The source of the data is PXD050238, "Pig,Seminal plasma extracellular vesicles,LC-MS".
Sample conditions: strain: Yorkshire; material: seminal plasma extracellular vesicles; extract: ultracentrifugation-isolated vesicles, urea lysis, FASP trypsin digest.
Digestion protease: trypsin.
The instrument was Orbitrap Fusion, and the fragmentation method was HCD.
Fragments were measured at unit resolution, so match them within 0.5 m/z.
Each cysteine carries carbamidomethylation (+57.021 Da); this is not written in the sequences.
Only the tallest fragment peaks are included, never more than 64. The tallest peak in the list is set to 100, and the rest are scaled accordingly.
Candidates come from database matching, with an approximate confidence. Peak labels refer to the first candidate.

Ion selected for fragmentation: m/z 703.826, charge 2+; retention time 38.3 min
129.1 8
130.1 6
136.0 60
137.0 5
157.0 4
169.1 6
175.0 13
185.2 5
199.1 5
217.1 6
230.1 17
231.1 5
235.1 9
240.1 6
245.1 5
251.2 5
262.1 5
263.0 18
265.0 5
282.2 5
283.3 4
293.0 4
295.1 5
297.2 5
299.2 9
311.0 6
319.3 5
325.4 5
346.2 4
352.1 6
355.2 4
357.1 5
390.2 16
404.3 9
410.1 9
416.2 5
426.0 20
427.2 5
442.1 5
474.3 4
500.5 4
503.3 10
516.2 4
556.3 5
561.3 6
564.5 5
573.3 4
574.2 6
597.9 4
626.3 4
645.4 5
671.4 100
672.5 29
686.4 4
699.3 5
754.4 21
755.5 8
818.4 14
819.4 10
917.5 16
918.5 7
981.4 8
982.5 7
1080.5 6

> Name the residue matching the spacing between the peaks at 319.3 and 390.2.
A gap of 70.9 fits alanine (A), residue mass 71.0.

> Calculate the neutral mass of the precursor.
The expression (m/z − 1.00728) × 2 evaluates to 1405.637 Da.

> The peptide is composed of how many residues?
Residue count: 12.

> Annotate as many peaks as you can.
175.0 y1, 262.1 y2, 319.3 y3, 390.2 y4, 503.3 y5, 574.2 y6, 671.4 y7, 818.4 y8, 410.1 y8++, 981.4 y9, 263.0 b2, 426.0 b3, 157.0 y1-H2O, 556.3 y6-H2O, 235.1 a2, 561.3 a4, 136.0 Imm-Y, 672.5 y7 isotope

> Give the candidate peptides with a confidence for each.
{"FDYYM[+15.9949]PAIAGSR": "very high, 99%"}

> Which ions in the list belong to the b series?
b2 and b3.

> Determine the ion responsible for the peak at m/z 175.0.
m/z 175.0 corresponds to y1, i.e. the last residue (R), charge 1+.

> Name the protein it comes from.
Adenosine deaminase (ADA, A0A0B8RW47), residues 65 to 76.